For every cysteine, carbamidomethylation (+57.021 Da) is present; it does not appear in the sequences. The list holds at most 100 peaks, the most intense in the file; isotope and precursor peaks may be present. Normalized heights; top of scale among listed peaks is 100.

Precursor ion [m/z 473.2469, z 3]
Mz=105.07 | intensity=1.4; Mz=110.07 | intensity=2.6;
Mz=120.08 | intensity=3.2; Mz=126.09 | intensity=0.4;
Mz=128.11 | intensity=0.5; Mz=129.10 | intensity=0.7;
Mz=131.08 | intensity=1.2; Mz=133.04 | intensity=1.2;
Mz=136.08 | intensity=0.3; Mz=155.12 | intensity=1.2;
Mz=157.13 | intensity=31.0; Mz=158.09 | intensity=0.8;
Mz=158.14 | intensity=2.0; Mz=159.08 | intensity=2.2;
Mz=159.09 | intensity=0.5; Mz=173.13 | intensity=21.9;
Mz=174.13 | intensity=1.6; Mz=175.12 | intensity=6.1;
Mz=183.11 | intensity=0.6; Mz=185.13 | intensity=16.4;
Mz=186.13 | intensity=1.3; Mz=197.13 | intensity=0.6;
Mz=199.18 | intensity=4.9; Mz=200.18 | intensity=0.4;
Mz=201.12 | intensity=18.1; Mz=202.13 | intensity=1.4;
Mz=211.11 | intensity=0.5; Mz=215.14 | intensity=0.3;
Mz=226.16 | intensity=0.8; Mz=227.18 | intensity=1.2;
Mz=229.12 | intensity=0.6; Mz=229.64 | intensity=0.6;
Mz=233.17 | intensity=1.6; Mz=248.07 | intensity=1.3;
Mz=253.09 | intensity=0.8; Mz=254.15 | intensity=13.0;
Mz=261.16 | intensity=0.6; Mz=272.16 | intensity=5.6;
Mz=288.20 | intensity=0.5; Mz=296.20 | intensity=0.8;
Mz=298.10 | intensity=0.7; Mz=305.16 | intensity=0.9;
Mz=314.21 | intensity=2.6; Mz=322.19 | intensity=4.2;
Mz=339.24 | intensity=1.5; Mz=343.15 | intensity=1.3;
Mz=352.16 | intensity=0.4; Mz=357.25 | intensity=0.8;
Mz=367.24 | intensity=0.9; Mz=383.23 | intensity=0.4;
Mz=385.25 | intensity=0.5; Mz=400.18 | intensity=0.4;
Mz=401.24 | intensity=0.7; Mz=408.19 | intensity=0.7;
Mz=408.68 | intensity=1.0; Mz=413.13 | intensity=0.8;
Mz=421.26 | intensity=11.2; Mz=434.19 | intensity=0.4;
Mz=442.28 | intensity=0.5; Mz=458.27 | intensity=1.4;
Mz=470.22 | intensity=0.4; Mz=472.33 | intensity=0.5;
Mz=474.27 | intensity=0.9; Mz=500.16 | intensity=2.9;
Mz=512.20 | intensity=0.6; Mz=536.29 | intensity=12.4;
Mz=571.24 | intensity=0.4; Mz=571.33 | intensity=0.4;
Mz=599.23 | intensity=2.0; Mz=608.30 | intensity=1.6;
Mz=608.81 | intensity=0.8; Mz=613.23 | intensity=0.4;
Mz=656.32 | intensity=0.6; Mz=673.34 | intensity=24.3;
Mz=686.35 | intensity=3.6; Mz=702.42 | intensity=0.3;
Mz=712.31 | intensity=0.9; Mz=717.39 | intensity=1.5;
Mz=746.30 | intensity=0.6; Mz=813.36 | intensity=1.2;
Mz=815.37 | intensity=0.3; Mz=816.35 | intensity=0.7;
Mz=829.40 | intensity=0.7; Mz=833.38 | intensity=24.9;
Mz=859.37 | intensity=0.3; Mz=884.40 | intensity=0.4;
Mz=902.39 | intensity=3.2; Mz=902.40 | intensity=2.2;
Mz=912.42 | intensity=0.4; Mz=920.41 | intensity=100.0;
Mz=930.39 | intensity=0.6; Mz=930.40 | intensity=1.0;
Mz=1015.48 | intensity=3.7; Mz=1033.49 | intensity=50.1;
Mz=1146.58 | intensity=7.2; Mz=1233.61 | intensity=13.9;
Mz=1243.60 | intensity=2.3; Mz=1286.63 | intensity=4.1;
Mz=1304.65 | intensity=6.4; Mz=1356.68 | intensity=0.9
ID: LASLISCHDVFR - almost certain
Calculated mass: 1416.7184 Da; Cleavages seen: 11 of 11; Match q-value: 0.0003; Residues the ladder does not order: none
Ion assignments: 175.12 (y1); 322.19 (y2); 421.26 (y3); 536.29 (y4); 673.34 (y5); 833.38 (y6); 920.41 (y7); 1033.49 (y8); 1146.58 (y9); 1233.61 (y10); 1304.65 (y11); 185.13 (b2); 272.16 (b3); 385.25 (b4); 158.09 (y1-NH3); 305.16 (y2-NH3); 656.32 (y5-NH3); 815.37 (y6-H2O); 816.35 (y6-NH3); 408.19 (y6-H2O(2+)); 408.68 (y6-NH3(2+)); 902.39 (y7-H2O); 1015.48 (y8-H2O); 608.30 (y10-H2O(2+)); 1286.63 (y11-H2O); 254.15 (b3-H2O); 367.24 (b4-H2O); 157.13 (a2); 357.25 (a4); 131.08 (int(AS-CO)); 159.08 (int(AS)); 173.13 (int(SL-CO)); 183.11 (int(SL-H2O)); 199.18 (int(LI-CO)); 201.12 (int(SL)); 227.18 (int(LI)); 248.07 (int(SC)); 253.09 (int(HD)); 296.20 (int(SLI-H2O)); 298.10 (int(CH)); 314.21 (int(SLI)); 352.16 (int(HDV)); 401.24 (int(SLIS)); 413.13 (int(CHD)); 500.16 (int(SCHD)); 110.07 (imm(H)); 120.08 (imm(F)); 133.04 (imm(C(cam))); 158.14 (a2 13C); 174.13 (int(SL-CO) 13C); 186.13 (b2 13C); 200.18 (int(LI-CO) 13C); 202.13 (int(SL) 13C); 608.81 (y10-H2O(2+) 13C)

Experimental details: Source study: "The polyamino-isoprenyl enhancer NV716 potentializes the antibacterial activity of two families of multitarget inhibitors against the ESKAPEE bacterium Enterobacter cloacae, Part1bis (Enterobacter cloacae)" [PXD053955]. Organism(s): Enterobacter cloacae. The sample: strain: ATCC 23355; material: cell lysate; extract: streptavidin enrichment of click-labelled proteins. Digest: trypsin. What were the spectra measured on? Q Exactive Plus. These are deconvoluted peaks, so an ion of higher charge, the precursor included, can appear at its 1+ m/z.